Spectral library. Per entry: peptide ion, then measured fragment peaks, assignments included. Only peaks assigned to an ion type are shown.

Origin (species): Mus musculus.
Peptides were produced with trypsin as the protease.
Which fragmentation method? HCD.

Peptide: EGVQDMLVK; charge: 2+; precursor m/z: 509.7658
101.072 23 Imm-Q
102.055 14 a1
129.103 100 y1-H2O
130.086 68 y1-NH3
147.113 82 y1
169.061 18 b2-H2O
187.071 18 b2
246.181 70 y2
268.129 17 b3-H2O
375.133 18 int(QDM)
605.338 19 y5
733.393 21 y6
Reliability: 99%